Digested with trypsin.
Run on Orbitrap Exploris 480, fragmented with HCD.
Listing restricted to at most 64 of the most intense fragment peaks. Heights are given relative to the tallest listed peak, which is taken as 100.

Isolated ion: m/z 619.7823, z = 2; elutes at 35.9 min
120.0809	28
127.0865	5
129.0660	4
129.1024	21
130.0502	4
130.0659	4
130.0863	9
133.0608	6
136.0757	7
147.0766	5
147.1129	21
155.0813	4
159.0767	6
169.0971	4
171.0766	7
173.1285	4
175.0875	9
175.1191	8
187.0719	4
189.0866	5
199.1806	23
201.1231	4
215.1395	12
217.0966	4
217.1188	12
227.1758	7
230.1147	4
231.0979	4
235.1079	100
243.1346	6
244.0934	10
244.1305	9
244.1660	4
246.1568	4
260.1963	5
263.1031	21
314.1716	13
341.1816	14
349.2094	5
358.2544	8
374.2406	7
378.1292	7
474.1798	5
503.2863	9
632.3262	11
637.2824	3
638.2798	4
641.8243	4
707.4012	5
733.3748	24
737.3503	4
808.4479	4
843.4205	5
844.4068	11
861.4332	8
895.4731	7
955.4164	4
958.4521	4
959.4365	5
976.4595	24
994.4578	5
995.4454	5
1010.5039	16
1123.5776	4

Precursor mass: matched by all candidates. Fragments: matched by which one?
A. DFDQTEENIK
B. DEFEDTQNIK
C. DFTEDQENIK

Select A (DFDQTEENIK). Matching the b and y ions to the spectrum gives 10 for A, 3 for B and 6 for C.

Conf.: 0.99
Assignments: 147.1129 -> y1, 260.1963 -> y2, 374.2406 -> y3, 503.2863 -> y4, 632.3262 -> y5, 733.3748 -> y6, 861.4332 -> y7, 976.4595 -> y8, 263.1031 -> b2, 378.1292 -> b3, 129.1024 -> y1-H2O, 130.0863 -> y1-NH3, 843.4205 -> y7-H2O, 844.4068 -> y7-NH3, 958.4521 -> y8-H2O, 959.4365 -> y8-NH3, 235.1079 -> a2, 230.1147 -> int(QT), 231.0979 -> int(TE), 244.0934 -> int(DQ), 120.0809 -> immonium F